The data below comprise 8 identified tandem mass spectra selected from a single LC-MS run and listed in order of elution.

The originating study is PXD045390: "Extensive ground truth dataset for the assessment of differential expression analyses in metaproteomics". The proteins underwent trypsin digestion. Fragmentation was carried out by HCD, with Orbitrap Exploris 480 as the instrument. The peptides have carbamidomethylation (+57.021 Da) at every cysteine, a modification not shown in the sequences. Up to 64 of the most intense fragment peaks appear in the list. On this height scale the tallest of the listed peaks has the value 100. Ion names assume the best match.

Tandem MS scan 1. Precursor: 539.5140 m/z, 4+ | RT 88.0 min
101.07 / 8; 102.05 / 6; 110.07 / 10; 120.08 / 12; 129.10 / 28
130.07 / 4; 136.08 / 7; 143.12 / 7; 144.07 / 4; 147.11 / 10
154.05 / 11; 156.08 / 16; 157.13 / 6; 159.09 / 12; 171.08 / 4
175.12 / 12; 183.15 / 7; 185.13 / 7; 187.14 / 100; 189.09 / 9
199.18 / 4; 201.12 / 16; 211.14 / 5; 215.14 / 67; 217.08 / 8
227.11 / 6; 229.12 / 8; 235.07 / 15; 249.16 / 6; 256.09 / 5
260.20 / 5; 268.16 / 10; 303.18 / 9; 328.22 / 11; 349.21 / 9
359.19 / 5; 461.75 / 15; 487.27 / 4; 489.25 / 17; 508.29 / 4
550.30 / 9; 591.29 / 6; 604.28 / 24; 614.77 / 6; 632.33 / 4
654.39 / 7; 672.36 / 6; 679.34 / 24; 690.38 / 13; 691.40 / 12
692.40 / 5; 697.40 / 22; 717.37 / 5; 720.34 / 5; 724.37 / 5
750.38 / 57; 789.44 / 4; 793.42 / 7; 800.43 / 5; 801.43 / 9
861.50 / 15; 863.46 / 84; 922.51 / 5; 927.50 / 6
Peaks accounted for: 101.07 imm. Q | 102.05 imm. E | 110.07 imm. H | 120.08 imm. F | 159.09 imm. W | 175.12 y_1 | 303.18 y_2 | 489.25 y_3 | 604.28 y_4 | 614.77 b_10 2+ | 717.37 y_5 | 927.50 y_7
Potential peptides:
1) FKDQWEADHAPLIDWQR (confidence 90%)
Error: -0.6 ppm
Probably co-isolated: TLLAEEFVR (2+), giving 215.14 b_2 | 328.22 b_3 | 550.30 y_4 | 679.34 y_5 | 750.38 y_6 | 863.46 y_7

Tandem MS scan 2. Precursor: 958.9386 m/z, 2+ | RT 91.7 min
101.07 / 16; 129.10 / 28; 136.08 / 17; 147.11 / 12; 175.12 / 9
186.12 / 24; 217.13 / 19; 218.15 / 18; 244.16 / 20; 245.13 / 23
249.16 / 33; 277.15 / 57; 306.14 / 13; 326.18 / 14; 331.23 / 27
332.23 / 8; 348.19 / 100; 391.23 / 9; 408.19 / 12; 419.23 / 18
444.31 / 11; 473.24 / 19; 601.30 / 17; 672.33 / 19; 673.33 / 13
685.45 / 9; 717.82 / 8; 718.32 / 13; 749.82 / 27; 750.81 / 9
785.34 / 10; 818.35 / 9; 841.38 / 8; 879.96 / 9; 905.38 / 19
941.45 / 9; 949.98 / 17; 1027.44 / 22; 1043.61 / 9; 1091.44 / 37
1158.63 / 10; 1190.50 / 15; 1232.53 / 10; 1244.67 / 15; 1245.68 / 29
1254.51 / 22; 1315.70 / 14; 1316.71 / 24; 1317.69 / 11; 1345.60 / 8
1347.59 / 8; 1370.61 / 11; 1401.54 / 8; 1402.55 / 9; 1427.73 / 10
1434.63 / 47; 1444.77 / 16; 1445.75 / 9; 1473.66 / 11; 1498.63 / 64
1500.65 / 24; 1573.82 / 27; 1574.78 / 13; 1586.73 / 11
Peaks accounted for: 136.08 imm. Y | 175.12 y_1 | 249.16 a_2 | 277.15 b_2 | 306.14 int(YAA) | 348.19 b_3 | 391.23 a_4 | 419.23 b_4 | 717.82 y_12-CH4SO 2+ | 718.32 y_12-CH4SO 2+ M+1 | 749.82 y_12 2+ | 785.34 y_13 2+ | 818.35 y_6 | 905.38 y_7 | 1027.44 y_9-CH4SO | 1091.44 y_9 | 1254.51 y_10 | 1434.63 y_12-CH4SO | 1498.63 y_12
Potential peptides:
1) LYAAPFYGESSM[+15.9949]VM[+15.9949]YR (confidence 90%)
Error: +7.4 ppm
Probably co-isolated: GTGKEQASDDEILQILAK (2+), giving 147.11 y_1 | 218.15 y_2 | 331.23 y_3 | 444.31 y_4 | 473.24 b_5 | 601.30 b_6 | 672.33 b_7 | 685.45 y_6 | 1244.67 y_11 | 1315.70 y_12

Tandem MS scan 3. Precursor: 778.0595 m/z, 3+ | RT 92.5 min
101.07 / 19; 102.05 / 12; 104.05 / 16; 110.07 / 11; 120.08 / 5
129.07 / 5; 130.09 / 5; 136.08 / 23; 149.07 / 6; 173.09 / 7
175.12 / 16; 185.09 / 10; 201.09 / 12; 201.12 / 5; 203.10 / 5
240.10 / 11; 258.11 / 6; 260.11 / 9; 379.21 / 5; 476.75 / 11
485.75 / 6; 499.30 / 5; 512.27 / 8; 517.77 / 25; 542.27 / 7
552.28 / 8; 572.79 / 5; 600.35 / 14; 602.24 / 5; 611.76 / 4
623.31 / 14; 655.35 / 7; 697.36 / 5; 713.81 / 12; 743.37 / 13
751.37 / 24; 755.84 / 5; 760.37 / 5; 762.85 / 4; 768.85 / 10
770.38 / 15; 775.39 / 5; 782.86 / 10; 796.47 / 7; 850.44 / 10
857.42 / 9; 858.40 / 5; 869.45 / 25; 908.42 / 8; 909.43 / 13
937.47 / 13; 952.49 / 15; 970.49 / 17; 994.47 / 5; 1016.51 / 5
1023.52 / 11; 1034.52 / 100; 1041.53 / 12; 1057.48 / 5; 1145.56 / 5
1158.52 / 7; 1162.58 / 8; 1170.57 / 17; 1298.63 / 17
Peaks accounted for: 101.07 a_2 | 102.05 imm. E | 110.07 imm. H | 120.08 imm. F | 129.07 b_2 | 136.08 imm. Y | 173.09 int(TA) | 175.12 y_1 | 185.09 int(PS) | 201.09 int(AE) | 201.12 int(VT) | 240.10 int(EQ-H2O) | 258.11 int(EQ) | 379.21 b_4 | 476.75 b_9-H2O 2+ | 485.75 b_9 2+ | 512.27 b_10-H2O 2+ | 517.77 y_9 2+ | 542.27 b_5 | 552.28 y_4 | 572.79 y_10-H2O 2+ | 623.31 y_5 | 655.35 b_6 | 751.37 y_6 | 770.38 b_7 | 850.44 y_7 | 869.45 b_8 | 937.47 y_8 | 952.49 b_9-H2O | 970.49 b_9 | 1016.51 y_9-H2O | 1023.52 b_10-H2O | 1034.52 y_9 | 1041.53 b_10 | 1145.56 y_10-NH3 | 1162.58 y_10 | 1170.57 b_11 | 1298.63 b_12
Potential peptides:
1) AGIHYLDVTAEQPSVQATFER (confidence 99%)
Error: +3.1 ppm

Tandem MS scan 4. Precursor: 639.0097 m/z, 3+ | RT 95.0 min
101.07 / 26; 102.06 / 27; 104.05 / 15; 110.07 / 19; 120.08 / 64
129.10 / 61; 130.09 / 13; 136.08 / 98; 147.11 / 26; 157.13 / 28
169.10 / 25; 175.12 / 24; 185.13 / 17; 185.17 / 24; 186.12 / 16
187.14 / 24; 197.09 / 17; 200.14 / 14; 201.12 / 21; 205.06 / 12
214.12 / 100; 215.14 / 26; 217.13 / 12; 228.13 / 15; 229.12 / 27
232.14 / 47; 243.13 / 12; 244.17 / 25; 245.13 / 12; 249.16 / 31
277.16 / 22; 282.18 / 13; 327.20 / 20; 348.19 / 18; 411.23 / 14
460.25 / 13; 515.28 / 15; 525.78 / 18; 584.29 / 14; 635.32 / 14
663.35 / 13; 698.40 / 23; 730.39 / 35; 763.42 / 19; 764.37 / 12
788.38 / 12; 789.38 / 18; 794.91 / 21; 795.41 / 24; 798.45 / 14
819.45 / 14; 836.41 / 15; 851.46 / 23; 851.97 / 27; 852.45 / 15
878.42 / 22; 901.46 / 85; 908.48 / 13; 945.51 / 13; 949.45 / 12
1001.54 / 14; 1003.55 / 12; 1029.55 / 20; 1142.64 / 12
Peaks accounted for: 102.06 imm. E | 104.05 imm. M | 175.12 y_1 | 186.12 a_2 | 197.09 b_2-NH3 | 214.12 b_2 | 232.14 y_2 | 327.20 b_3 | 460.25 y_4 | 515.28 y_9 2+ | 730.39 y_13 2+ | 794.91 y_14 2+ | 795.41 y_14 2+ M+1 | 819.45 y_15-CH4SO 2+ | 851.46 y_15 2+ | 851.97 y_15 2+ M+1 | 901.46 y_8 | 908.48 y_16 2+ | 1029.55 y_9 | 1142.64 y_10
Potential peptides:
1) VNLEGM[+15.9949]ILKPNMVIDGR (confidence 99%)
Error: +0.3 ppm
Probably co-isolated: ALQEQFSYANEM[+15.9949]MIPK (3+), giving 147.11 y_1 | 185.13 b_2 | 244.17 y_2 | 635.32 y_5 | 764.37 y_6 | 878.42 y_7 | 949.45 y_8

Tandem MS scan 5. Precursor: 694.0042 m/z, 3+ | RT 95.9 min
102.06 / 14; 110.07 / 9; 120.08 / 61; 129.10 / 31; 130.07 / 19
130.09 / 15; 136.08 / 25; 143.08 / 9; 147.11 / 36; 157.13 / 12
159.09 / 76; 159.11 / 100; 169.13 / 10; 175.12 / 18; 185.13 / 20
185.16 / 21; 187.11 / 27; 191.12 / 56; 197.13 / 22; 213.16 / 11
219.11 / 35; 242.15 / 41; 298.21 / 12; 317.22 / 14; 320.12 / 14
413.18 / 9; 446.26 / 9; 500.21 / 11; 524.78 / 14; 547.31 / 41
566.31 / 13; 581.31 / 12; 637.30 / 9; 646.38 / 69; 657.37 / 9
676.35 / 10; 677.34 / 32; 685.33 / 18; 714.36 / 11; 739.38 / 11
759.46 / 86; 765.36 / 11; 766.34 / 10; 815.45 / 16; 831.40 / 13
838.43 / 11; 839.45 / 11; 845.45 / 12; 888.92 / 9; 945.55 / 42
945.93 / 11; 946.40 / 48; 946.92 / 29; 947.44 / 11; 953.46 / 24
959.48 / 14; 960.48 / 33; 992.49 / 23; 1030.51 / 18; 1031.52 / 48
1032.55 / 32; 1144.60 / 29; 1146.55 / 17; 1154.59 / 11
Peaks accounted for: 102.06 imm. E | 120.08 imm. F | 129.10 y_1-H2O | 130.09 y_1-NH3 | 147.11 y_1 | 159.09 imm. W | 159.11 y_3 2+ | 185.16 int(LV-CO) | 191.12 a_2 | 213.16 int(LV) | 219.11 b_2 | 317.22 y_3 | 413.18 int(PSNN) | 446.26 y_4 | 500.21 int(PSNNS) | 547.31 y_5 | 646.38 y_6 | 714.36 y_13-NH3 2+ | 759.46 y_7 | 945.55 y_8
Potential peptides:
1) AFENSSPSNNSWLVTEGIK (confidence 90%)
Error: -0.1 ppm

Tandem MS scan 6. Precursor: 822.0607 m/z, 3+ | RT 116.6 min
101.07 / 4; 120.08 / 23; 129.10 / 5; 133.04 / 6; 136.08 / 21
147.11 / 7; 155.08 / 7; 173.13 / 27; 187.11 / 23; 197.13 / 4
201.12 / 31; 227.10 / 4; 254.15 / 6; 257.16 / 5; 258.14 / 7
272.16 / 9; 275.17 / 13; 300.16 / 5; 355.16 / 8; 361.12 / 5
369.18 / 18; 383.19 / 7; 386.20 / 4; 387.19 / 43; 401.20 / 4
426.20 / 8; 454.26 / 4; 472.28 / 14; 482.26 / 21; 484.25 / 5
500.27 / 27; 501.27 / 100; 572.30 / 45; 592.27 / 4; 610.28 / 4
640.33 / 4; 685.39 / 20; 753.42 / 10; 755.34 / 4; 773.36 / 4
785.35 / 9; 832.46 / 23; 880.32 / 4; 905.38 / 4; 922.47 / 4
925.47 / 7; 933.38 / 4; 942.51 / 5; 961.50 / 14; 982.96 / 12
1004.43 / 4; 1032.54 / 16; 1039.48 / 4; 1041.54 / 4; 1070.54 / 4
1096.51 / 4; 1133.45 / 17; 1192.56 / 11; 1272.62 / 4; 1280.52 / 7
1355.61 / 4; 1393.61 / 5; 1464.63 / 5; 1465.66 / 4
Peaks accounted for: 101.07 imm. Q | 120.08 imm. F | 129.10 y_1-H2O | 133.04 imm. C(cam) | 136.08 imm. Y | 147.11 y_1 | 155.08 int(PG) | 173.13 a_2 | 201.12 b_2 | 227.10 int(PE) | 254.15 b_3-H2O | 257.16 y_2-H2O | 258.14 y_2-NH3 | 272.16 b_3 | 275.17 y_2 | 300.16 int(ADI) | 355.16 int(PEQ) | 361.12 int(CAE) | 369.18 b_4-H2O | 383.19 int(DIPG) | 386.20 y_3-H2O | 387.19 b_4 | 426.20 int(APEQ) | 472.28 a_5 | 482.26 b_5-H2O | 500.27 b_5 | 501.27 y_4 | 572.30 y_5 | 685.39 y_6 | 753.42 b_8 | 832.46 y_7 | 925.47 b_10 | 961.50 y_8 | 982.96 y_18 2+ | 1032.54 y_9 | 1192.56 y_10 | 1272.62 b_13
Potential peptides:
1) TVADIPGVDGPSYCAEFLAPEQK (confidence 99%)
Error: -1.0 ppm

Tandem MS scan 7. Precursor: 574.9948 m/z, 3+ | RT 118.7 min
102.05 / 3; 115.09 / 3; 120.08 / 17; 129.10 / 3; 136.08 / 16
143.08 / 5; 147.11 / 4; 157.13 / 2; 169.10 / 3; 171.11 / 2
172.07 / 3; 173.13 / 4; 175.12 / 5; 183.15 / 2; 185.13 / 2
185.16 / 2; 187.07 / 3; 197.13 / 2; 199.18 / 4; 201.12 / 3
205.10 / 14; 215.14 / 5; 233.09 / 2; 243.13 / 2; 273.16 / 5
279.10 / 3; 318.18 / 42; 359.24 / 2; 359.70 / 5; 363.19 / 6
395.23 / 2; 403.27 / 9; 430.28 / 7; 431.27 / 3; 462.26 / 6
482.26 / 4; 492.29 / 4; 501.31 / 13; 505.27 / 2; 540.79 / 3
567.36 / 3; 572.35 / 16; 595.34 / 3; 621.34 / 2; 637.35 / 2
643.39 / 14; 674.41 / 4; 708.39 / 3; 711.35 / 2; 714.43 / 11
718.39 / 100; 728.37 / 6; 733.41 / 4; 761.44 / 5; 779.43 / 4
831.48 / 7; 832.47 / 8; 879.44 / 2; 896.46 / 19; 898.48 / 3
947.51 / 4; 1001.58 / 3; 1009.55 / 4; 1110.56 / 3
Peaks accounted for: 120.08 imm. F | 169.10 b_2 | 175.12 y_1 | 359.24 y_3 | 430.28 y_4 | 501.31 y_5 | 572.35 y_6 | 643.39 y_7 | 711.35 b_7-NH3 | 714.43 y_8 | 728.37 b_7 | 879.44 b_9-NH3 | 896.46 b_9 | 1009.55 b_10
Potential peptides:
1) APFNLNAPAIAAAAAAIR (confidence 99%)
Error: +2.8 ppm
Probably co-isolated: FGLIPEFIGR (2+), giving 205.10 b_2 | 318.18 b_3 | 431.27 b_4 | 492.29 y_4 | 621.34 y_5 | 718.39 y_6 | 831.48 y_7 | 1001.58 y_9

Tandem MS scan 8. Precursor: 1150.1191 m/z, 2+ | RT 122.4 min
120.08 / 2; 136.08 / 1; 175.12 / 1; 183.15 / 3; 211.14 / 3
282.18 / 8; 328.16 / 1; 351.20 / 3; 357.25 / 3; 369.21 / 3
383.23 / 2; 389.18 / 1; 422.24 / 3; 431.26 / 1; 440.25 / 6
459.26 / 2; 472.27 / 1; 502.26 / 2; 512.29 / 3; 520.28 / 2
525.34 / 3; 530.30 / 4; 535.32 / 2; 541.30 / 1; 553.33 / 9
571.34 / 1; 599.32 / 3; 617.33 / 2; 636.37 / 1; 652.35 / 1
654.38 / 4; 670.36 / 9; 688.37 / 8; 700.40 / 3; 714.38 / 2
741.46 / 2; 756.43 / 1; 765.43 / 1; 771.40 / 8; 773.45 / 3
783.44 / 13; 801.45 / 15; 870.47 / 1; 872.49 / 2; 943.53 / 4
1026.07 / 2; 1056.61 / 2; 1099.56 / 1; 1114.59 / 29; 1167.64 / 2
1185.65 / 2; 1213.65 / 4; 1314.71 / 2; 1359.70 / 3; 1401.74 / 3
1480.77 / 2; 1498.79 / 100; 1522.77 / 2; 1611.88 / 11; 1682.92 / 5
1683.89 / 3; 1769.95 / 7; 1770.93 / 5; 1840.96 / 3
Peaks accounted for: 120.08 imm. F | 175.12 y_1 | 183.15 int(PL-CO) | 211.14 int(PL) | 282.18 int(PLA) | 328.16 b_3-H2O | 369.21 int(PLAS) | 383.23 int(TPLA) | 431.26 a_4 | 440.25 int(PLASA) | 459.26 b_4 | 512.29 b_5-H2O | 530.30 b_5 | 553.33 int(PLASAL) | 599.32 b_6-H2O | 617.33 b_6 | 670.36 b_7-H2O | 688.37 b_7 | 714.38 y_6 | 771.40 y_7 | 773.45 a_8 | 783.44 b_8-H2O | 801.45 b_8 | 870.47 y_8 | 1026.07 y_20 2+ | 1114.59 y_10 | 1167.64 b_12-H2O | 1185.65 b_12 | 1213.65 y_11 | 1314.71 y_12 | 1401.74 y_13 | 1480.77 y_14-H2O | 1498.79 y_14 | 1611.88 y_15 | 1682.92 b_17 | 1769.95 y_17 | 1840.96 y_18
Potential peptides:
1) FTPLASALPSTVPFVGPEAIER (confidence 99%)
Error: -1.0 ppm
Probably co-isolated: VLDKNEDNFGYNAQTSEYGDMIAMGIVDPLK (3+), giving 357.25 y_3 | 472.27 y_4 | 872.49 y_8 | 943.53 y_9 | 1056.61 y_10 | 1359.70 y_13 | 1522.77 y_14